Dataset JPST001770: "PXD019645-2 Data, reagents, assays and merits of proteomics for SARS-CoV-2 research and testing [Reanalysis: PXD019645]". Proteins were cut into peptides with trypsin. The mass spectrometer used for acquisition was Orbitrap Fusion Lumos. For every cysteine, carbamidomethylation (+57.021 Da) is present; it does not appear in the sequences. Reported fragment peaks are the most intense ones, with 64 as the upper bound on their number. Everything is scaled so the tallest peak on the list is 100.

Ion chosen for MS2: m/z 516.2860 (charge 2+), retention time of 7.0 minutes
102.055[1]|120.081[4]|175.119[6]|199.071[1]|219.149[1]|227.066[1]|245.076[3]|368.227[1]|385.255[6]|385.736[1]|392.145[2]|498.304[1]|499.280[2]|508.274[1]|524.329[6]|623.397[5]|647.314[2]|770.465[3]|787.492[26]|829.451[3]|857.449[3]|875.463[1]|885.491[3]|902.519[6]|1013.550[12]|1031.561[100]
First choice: EDFVRPLR
Reliability: very high, 99%
Molecular formula: C46H74N14O13
Calculated monoisotopic mass: 1030.5560 Da
Precursor mass error: +1.4 ppm
Intensity explained: 91%
Backbone bonds with an ion: 5 of 7
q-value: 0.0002
Fragment annotation: 175.119 [y1], 385.255 [y3], 787.492 [y6], 902.519 [y7], 245.076 [b2], 392.145 [b3], 647.314 [b5], 857.449 [b7], 368.227 [y3-17], 524.329 [y4-17], 623.397 [y5-17], 770.465 [y6-17], 385.736 [y6-17(2+)], 885.491 [y7-17], 227.066 [b2-18], 102.055 [a1], 829.451 [a7], 1031.561 [prec], 120.081 [imm F]